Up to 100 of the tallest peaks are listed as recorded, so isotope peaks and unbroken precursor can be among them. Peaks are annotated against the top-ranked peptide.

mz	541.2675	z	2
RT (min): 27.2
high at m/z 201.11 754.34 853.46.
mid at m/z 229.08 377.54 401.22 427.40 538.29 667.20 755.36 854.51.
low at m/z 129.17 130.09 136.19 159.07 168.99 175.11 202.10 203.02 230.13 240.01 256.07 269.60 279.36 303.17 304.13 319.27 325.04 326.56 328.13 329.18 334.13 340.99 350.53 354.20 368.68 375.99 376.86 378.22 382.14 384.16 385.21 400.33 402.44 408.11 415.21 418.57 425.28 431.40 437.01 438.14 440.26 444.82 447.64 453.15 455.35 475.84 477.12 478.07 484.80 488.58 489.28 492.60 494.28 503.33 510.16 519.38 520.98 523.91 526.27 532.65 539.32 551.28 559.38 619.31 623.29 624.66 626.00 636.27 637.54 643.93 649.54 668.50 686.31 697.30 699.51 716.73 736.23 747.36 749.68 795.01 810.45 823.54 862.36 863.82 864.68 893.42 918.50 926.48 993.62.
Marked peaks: {"175.11": "y1", "201.11": "a2", "229.08": "b2", "269.60": "y4^2", "304.13": "y2", "328.13": "b3", "377.54": "y6^2", "384.16": "y3-17", "401.22": "y3", "415.21": "b4", "427.40": "y7^2", "526.27": "b5-18", "538.29": "y4", "667.20": "y5", "754.34": "y6", "755.36": "y6+i", "853.46": "y7", "854.51": "y7+i"}
Putative peptide: DIVSEHPER
Posterior probability: 99%
Formula: C45H72N14O17
Monoisotopic mass: 1080.5200 Da
Error: +0.4 ppm
Matched intensity: 52%
Backbone bonds with an ion: 7 of 8
Observed mass: 1080.520 Da
Order not fixed by the main ion series: D1-I2

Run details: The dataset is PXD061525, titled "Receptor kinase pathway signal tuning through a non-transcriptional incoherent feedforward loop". The biological material was derived from Arabidopsis thaliana. Digestion protease: trypsin. MS instrument: Orbitrap Fusion. Fragments were measured at unit resolution, so match them within 0.5 m/z.